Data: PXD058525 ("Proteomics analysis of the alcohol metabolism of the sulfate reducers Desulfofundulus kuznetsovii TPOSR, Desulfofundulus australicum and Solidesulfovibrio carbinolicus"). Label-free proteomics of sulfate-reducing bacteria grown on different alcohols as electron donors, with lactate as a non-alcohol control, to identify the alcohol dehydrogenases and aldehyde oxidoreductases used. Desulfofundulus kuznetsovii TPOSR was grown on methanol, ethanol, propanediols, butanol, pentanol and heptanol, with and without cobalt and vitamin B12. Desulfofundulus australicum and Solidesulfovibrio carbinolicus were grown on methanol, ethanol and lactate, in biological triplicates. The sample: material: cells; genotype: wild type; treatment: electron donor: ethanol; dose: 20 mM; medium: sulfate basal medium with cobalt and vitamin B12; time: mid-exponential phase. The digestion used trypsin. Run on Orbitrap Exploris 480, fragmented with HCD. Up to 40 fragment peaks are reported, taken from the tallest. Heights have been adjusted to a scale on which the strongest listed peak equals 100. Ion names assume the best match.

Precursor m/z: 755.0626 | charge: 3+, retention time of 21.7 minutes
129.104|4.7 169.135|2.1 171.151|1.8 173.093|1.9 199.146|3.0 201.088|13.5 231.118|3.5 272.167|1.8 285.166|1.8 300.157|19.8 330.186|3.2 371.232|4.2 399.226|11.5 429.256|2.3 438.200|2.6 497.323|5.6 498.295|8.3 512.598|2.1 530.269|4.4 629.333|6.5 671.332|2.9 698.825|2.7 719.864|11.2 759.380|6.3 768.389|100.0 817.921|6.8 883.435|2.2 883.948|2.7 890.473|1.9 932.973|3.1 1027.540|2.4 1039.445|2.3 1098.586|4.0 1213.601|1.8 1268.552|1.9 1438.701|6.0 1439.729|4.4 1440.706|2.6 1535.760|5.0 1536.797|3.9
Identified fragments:
768.389,y14++
300.157,b3
201.088,b2
399.226,b4
719.864,y13++
498.295,b5
817.921,y15++
629.333,b6
759.380,y14-H2O++
1438.701,y13
497.323,y4
1535.760,y14
371.232,a4
1098.586,y9
231.118,internal VM
330.186,internal VVM
932.973,y17++
199.146,internal VV
671.332,y12++
438.200,internal PPGAD
1027.540,y8
429.256,internal VVVM
883.435,y16++
173.093,a2
890.473,y7
171.151,internal VV-CO
1213.601,y10
272.167,y2
Peptide call: AEVVVMVPPGADAHTYEPKPR
Probability correct: 0.99